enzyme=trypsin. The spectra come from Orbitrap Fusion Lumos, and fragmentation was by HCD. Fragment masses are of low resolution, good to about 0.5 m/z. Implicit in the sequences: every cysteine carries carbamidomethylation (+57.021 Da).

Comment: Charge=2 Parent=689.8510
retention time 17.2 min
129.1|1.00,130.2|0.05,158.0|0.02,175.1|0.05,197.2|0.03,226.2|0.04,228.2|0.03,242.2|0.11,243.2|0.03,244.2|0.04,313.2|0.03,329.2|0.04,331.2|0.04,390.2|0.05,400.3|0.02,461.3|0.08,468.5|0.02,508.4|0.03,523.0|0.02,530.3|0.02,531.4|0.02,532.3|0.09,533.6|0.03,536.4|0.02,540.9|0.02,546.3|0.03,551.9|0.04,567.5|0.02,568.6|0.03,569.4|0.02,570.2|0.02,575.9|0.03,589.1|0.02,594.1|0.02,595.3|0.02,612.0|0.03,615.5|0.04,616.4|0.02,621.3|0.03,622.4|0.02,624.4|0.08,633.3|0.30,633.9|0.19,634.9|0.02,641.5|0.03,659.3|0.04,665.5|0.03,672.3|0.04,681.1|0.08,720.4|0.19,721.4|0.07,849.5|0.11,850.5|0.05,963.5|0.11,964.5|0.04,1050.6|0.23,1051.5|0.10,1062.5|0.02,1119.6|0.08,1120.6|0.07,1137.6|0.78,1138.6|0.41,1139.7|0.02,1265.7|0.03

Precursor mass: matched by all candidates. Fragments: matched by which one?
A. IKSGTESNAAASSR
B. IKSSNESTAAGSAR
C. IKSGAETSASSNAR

The answer is B.

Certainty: near certain
Matched peaks:
y1: 175.1
y4: 390.2
y5: 461.3
y6: 532.3
y7: 633.3
y8: 720.4
y9: 849.5
y10: 963.5
y11: 1050.6
y12: 1137.6
y13: 1265.7
b2: 242.2
b3: 329.2
b5: 530.3
b6: 659.3
y2-H2O: 228.2
y12-H2O: 1119.6
parent-H2O²⁺: 681.1
y8 isotope: 721.4
y9 isotope: 850.5
y10 isotope: 964.5
y11 isotope: 1051.5
y12 isotope: 1138.6